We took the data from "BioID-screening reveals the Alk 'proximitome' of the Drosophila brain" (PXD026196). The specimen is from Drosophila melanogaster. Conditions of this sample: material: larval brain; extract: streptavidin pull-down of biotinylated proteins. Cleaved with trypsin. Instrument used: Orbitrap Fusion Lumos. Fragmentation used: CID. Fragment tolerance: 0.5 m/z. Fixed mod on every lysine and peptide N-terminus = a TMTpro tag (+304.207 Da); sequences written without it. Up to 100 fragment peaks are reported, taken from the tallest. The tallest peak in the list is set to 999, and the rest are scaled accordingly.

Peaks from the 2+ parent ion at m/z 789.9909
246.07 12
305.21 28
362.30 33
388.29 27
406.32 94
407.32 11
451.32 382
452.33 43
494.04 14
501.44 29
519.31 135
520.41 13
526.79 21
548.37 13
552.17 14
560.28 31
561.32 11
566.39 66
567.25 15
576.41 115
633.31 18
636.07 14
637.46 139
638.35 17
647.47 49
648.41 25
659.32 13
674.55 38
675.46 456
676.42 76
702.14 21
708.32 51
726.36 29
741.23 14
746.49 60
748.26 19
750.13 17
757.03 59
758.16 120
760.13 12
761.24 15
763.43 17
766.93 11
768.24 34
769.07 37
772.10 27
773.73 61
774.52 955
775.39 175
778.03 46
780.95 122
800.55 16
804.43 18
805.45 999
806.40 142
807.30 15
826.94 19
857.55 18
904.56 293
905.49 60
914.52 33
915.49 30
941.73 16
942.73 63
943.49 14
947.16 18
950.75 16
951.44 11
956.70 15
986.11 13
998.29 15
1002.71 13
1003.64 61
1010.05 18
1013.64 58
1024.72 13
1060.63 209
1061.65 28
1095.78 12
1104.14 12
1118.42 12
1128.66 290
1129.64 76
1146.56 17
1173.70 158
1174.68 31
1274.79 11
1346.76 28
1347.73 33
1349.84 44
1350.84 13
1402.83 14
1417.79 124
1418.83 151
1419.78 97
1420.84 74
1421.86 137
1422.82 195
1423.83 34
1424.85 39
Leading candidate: TLGVVPAADK, probability 99%
Elemental formula: C59[13C]14H125N13[15N]4O20 | Calculated mass: 1577.9638 Da | Precursor mass error: +2.2 ppm | Explained intensity: 72% | Bonds covered: 9 of 9
Fragment assignments:
y1 +K: 451.32
y2 +D: 566.39
y3 +A: 637.46
y4 +A: 708.32
y5 +P: 805.45
y6 +V: 904.56
y7 +V: 1003.64
y8 +G: 1060.63
y9 +L: 1173.70
b1 +T: 406.32
b2 +L: 519.31
b3 +G: 576.41
b4 +V: 675.46
b5 +V: 774.52
b7 +PA: 942.73
b8 +A: 1013.64
b9 +D: 1128.66
b2-H2O: 501.44
a4: 647.47
a5: 746.49
a7: 914.52
prec-H2O++: 780.95
b1 13C: 407.32
y1 13C: 452.33
b2 13C: 520.41
y2 13C: 567.25
y3 13C: 638.35
b4 13C: 676.42
b5 13C: 775.39
y5 13C: 806.40
y6 13C: 905.49
y8 13C: 1061.65
b9 13C: 1129.64
y9 13C: 1174.68